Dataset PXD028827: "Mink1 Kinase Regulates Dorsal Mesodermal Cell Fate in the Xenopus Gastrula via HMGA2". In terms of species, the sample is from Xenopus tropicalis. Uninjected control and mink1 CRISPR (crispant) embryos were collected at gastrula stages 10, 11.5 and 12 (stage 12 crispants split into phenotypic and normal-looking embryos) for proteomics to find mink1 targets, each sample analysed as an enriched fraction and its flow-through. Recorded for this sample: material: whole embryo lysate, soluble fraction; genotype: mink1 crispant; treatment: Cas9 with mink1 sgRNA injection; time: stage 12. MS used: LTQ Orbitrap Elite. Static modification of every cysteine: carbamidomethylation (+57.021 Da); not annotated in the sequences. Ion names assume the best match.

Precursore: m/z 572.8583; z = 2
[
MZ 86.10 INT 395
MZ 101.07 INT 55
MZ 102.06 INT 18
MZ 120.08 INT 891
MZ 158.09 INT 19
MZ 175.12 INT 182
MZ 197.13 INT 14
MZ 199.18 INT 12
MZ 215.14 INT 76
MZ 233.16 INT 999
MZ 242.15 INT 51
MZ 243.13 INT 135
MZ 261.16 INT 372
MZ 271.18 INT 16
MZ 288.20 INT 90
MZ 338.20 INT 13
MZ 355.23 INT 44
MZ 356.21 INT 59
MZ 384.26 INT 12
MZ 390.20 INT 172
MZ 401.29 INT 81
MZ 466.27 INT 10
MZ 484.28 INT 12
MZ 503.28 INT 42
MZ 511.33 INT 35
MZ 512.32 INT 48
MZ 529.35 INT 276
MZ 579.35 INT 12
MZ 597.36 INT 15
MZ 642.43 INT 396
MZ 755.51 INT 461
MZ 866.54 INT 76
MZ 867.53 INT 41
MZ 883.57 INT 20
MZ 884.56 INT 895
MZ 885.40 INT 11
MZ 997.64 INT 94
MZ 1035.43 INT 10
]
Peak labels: 233.16: a2; 884.56: y7; 120.08: imm. F; 755.51: y6; 642.43: y5; 86.10: imm. L/I; 261.16: b2; 529.35: y4; 175.12: y1; 390.20: b3; 243.13: internal LQ(deam); 997.64: y8; 288.20: y2; 401.29: y3; 215.14: internal LQ(deam)-CO; 356.21: internal LQ(deam)L; 101.07: imm. Q; 242.15: internal IQ; 512.32: y4-NH3; 355.23: internal LIQ; 503.28: b4; 867.53: y7-NH3; 511.33: y4-H2O; 158.09: y1-NH3; 271.18: y2-NH3; 484.28: internal Q(deam)LIQ; 384.26: y3-NH3
Best match: FLQ(deam)LIQLLR (prob. 99%)
Modifications: deamidation on Q3 | Formula: C55H93N13O13 | Calculated monoisotopic mass: 1143.7016 Da | Share of listed intensity explained: 97% | Order not shown by the fragments: none